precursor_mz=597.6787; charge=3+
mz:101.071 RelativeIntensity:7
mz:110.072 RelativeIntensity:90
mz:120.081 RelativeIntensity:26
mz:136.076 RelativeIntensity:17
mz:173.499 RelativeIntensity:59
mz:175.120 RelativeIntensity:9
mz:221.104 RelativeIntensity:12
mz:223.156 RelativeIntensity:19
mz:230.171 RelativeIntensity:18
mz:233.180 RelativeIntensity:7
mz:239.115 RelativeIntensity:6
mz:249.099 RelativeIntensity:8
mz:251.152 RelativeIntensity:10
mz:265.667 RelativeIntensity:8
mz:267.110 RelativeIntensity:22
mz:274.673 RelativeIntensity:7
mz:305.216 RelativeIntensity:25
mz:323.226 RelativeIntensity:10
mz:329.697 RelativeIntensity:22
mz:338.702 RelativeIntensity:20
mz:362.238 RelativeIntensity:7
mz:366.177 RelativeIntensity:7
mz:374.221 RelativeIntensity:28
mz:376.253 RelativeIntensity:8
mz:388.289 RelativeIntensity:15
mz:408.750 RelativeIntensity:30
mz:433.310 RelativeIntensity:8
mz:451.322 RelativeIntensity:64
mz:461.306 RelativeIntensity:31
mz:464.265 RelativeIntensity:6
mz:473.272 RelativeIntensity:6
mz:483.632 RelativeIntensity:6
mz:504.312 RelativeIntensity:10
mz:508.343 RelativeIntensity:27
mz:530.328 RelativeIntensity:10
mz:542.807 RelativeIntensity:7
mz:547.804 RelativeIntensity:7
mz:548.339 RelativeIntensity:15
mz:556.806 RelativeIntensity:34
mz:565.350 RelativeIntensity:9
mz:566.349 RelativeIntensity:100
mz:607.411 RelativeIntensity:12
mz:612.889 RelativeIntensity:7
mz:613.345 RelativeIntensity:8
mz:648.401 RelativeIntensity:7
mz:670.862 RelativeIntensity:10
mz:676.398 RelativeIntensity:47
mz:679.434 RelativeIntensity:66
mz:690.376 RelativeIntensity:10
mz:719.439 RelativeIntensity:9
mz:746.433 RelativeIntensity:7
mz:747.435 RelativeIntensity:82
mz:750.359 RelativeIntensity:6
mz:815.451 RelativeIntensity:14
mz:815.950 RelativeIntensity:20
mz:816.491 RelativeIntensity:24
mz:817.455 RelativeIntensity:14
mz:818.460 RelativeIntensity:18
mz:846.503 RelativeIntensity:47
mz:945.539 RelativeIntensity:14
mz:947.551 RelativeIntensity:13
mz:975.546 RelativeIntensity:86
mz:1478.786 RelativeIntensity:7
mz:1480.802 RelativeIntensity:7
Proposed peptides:
1. (+304.21)-GVSQAVEHIN(+0.98)K(+304.21)	high, 99%
Modifications: a TMTpro tag on the N-terminus, deamidation on N10 and a TMTpro tag on K11
Formula: C66[13C]14H133N17[15N]4O24
Theoretical neutral mass: 1790.0183 Da
Bond coverage: 10 of 10
Residues the ladder does not order: none
Annotated peaks:
y2	566.349
immonium H	110.072
b7	975.546
b5	747.435
y3	679.434
y1	451.322
b6	846.503
b4	676.398
b8^2+	556.806
b2	461.306
y4^2+	408.750
whole tag	305.216
y4	816.491
int(EH)	267.110
int(HI-CO)	223.156
b3	548.339
y5	945.539
a7	947.551
b3-H2O	530.328
b10^2+	670.862
int(HI)	251.152
a5	719.439
b9^2+	613.345
int(EH-H2O)	249.099
a2	433.310
a4	648.401
b8-H2O^2+	547.804
b1	362.238
int(VEH)	366.177
immonium Q	101.071
int(EH-CO)	239.115
y5^2+	473.272
y5-H2O^2+	464.265

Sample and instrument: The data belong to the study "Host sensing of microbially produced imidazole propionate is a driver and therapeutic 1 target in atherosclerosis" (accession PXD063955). The sample is from Mus musculus. Digested with trypsin. Spectra were acquired by HCD fragmentation; the instrument was Orbitrap Fusion.